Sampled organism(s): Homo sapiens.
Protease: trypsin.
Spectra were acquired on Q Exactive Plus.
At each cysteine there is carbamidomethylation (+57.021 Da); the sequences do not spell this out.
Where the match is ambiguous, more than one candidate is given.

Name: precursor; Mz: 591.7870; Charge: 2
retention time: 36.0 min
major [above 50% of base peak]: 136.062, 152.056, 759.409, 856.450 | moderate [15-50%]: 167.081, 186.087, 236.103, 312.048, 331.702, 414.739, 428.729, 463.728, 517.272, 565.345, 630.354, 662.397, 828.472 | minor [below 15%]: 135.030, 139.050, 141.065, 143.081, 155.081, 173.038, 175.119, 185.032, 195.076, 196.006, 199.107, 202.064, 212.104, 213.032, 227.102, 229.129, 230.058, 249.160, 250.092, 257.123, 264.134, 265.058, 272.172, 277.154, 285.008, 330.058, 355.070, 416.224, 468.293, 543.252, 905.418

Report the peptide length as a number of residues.
12 residues.

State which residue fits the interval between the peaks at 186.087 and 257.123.
A gap of 71.036 fits alanine (A), residue mass 71.037.

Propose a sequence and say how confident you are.
AGGAPS(ph)PPPPVR
P(correct): 0.99

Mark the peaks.
y(8)-H3PO4+ = 828.472 | y(6)+ = 662.397 | y(5)+ = 565.345 | b(3)+ = 186.087 | y(6)++ = 331.702 | y(8)-H3PO4++ = 414.739 | y(8)++ = 463.728 | a(4)+ = 229.129 | y(4)+ = 468.293 | b(4)+ = 257.123 | y(1)+ = 175.119

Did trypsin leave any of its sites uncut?
Zero.

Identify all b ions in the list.
b3 and b4.

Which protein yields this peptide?
TBC1 domain family member 10B (TBC1D10B, Q4KMP7), residues 673 to 684.